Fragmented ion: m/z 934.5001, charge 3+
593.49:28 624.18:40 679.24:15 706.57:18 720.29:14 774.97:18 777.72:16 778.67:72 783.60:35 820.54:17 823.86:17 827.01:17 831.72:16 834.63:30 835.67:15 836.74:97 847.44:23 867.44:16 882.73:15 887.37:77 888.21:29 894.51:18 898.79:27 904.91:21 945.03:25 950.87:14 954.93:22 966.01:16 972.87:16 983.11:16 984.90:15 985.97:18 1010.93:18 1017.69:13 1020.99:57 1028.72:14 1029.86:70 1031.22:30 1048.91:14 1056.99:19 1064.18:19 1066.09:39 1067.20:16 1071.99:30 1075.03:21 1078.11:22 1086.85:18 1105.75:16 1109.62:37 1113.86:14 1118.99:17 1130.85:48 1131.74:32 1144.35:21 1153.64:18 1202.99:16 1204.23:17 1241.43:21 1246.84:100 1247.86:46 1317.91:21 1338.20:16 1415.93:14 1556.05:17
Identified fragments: 593.49 = y5, 706.57 = y6, 777.72 = y7, 834.63 = y8, 1246.84 = y12, 624.18 = y12^2, 1317.91 = y13, 836.74 = y16^2, 887.37 = y17^2, 783.60 = b7, 1029.86 = b9, 1130.85 = b10, 679.24 = b12^2, 1556.05 = b14, 778.67 = b14^2, 827.01 = b15^2, 984.90 = b18^2, 1048.91 = b20^2, 882.73 = b16-H2O^2, 835.67 = y8 isotope, 1131.74 = b10 isotope, 1247.86 = y12 isotope
Call: LARDIDVFVTPEQAPEVSGAISALFR
How sure: strong, 90%
Molecular formula: C126H201N33O39
Precursor mass error: +0.9 ppm
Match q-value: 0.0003
Observed mass: 2800.478 Da

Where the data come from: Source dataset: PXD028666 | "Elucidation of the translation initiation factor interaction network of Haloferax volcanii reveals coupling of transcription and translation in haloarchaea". The sample was prepared from Haloferax volcanii. The study maps the protein-protein interaction network of archaeal translation initiation factors and RNA polymerase subunits in Haloferax volcanii. N-terminally His6-tagged baits were overproduced in deletion or wild-type strains, affinity isolated under high salt, and co-isolated proteins identified by LC-MS/MS, with DHFR-overproducing and empty-vector strains as negative controls, in three biological replicates. The sample: material: cytoplasmic extract, nickel affinity eluate; extract: His6-tag co-affinity isolation, tryptic digest. Proteolysis was carried out with trypsin. How were the spectra acquired? On LTQ Orbitrap Velos, using CID. Fragment masses are of low resolution, good to about 0.5 m/z.